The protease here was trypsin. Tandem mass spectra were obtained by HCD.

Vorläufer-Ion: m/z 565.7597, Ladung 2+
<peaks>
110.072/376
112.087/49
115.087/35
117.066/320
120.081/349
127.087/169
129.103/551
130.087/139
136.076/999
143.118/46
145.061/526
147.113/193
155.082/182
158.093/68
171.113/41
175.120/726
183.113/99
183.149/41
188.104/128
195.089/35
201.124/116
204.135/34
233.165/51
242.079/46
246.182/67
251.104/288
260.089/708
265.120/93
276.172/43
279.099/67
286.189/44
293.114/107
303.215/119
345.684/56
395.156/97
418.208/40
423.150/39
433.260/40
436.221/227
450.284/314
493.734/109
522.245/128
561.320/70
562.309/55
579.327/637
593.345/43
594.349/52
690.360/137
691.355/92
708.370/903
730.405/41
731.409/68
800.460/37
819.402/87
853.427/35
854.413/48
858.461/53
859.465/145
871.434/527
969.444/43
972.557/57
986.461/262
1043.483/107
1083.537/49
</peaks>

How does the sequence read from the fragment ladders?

The precursor, m/z 565.7597 with charge state 2+, has neutral mass 1129.505 Da.

y-ion ladder, read starting at the C-terminus, from H2O plus a proton (19.018):
y1 175.120: +156.102 = R
y2 303.215: +128.095 = K
y3 450.284: +147.069 = F
y4 579.327: +129.043 = E
y5 708.370: +129.043 = E
y6 871.434: +163.064 = Y
y7 986.461: +115.027 = D
y8 1043.483: +57.022 = G
Interval from the last y ion to the full peptide (MH+): 87.03 = S

b series | from N-terminus | start H+ (1.007):
b2 145.061: +144.054 = a mass that would fit G + S
b3 260.089: +115.028 = D
b4 423.150: +163.061 = Y

matched_peptide = SGDYEEFKR; calculated_mass = 1129.504 Da.

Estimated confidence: very high
Fragment matches: 136.08 Imm-Y | 708.37 y5 | 175.12 y1 | 260.09 b3 | 579.33 y4 | 871.43 y6 | 145.06 b2 | 120.08 Imm-F | 117.07 a2 | 450.28 y3 | 251.10 int DY-CO | 986.46 y7 | 436.22 y6^2 | 690.36 y5-H2O | 522.25 y8^2 | 303.22 y2 | 493.73 y7^2 | 293.11 int YE | 1043.48 y8 | 395.16 a4 | 265.12 int YE-CO | 561.32 y4-H2O | 158.09 y1-NH3 | 279.10 int DY | 345.68 y5-H2O^2 | 112.09 Imm-R-NH3 | 854.41 y6-NH3 | 242.08 b3-H2O | 286.19 y2-NH3 | 969.44 y7-NH3 | 276.17 int FK | 433.26 y3-NH3 | 423.15 b4 | 853.43 y6-H2O